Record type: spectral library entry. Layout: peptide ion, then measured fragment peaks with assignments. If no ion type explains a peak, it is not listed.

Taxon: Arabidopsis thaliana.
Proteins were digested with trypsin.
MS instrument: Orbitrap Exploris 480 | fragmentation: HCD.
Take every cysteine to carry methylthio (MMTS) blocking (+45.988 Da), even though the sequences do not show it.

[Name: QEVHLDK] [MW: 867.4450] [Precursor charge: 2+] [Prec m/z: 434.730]
ProductMz;relative abundance;Ion
129.103;0.701;y_1-H2O+
130.087;0.599;y_1-NH3+
147.113;0.783;y_1+
223.156;0.134;HL-CO internal
230.114;0.155;a_2+
237.135;0.194;VH internal
238.617;0.111;b_4-H2O++
240.098;0.232;b_2-H2O+
241.083;0.158;b_2-NH3+
251.151;0.336;HL internal
256.646;0.292;y_4++
258.109;0.125;b_2+
262.140;0.721;y_2+
306.180;0.174;y_5++
339.167;0.225;b_3-H2O+
348.168;0.100;EVH-H2O internal
350.220;0.125;VHL internal
352.673;0.388;b_6-H2O++
366.178;0.318;EVH internal
375.224;0.594;y_3+
425.725;0.862;prec-H2O++
426.218;1.000;prec-NH3++
465.246;0.125;VHLD internal
476.226;0.451;b_4-H2O+
477.209;0.607;b_4-NH3+
512.284;0.565;y_4+
589.311;0.104;b_5-H2O+
590.294;0.111;b_5-NH3+
611.352;0.338;y_5+
704.337;0.261;b_6-H2O+
705.322;0.450;b_6-NH3+
740.396;0.114;y_6+
//
How sure: high